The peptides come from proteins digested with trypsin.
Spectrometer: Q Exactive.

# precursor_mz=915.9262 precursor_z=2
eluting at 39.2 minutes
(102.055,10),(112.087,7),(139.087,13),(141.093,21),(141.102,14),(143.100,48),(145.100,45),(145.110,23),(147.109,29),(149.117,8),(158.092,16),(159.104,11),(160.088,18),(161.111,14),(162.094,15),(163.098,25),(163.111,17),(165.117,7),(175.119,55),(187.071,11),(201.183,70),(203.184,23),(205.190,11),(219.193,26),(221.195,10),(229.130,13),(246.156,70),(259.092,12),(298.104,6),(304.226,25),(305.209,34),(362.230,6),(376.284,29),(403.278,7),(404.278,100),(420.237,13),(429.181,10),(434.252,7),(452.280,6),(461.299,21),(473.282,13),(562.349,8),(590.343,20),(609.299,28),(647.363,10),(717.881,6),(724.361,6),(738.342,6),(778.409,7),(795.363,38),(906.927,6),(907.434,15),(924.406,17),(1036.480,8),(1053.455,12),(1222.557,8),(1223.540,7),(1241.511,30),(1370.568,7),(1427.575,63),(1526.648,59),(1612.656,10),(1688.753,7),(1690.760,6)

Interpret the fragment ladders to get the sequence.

The 2+ precursor at m/z 915.9262 corresponds to a neutral mass of 1829.838 Da.

y ions: C-terminus first, starting mass water plus a proton (19.018):
y1 175.119: +156.101 = R
y2 246.156: +71.037 = A
y? 609.299: +363.143 = a gap, left open
y? 738.342: +129.043 = E
y? 795.363: +57.021 = G
y? 924.406: +129.043 = E
y? 1053.455: +129.049 = E
y? 1241.511: +188.056 = perhaps G + M (order unknown)
y? 1427.575: +186.064 = perhaps W, or A + D, or E + G (order unknown)
Last y ion to MH+: 403.27 = V with the terminal +304.21

b ions: N-terminus first, starting mass one proton (1.007):
b1 404.278: +403.271 = V with the terminal +304.21
b2 461.299: +57.021 = G
b3 590.343: +129.044 = E
b4 647.363: +57.020 = G
b5 778.409: +131.046 = M
b? 1222.557: +444.148 = a gap, left open

Sequence with mass gaps: (+304.21)-VGEGMEEGE<363.143>AR.

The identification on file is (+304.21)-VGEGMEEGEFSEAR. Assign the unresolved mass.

The gap of 363.143 is FSE, calculated 363.143.
Calculated mass 1829.841 Da; observed 1829.838 Da.

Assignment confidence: near certain
What each peak is:
b1 404.278
y2 246.156
y13 1427.575
y1 175.119
y7 795.363
y11 1241.511
a1 376.284
y5 609.299
b2 461.299
b3 590.343
y8 924.406
y1-NH3 158.092
y2-NH3 229.130
y9 1053.455
int EE 259.092
int GE 187.071
imm. E 102.055
b4 647.363
b9 1222.557
a3 562.349
imm. R-NH3 112.087
b5 778.409
precursor-H2O^2 906.927
y6 738.342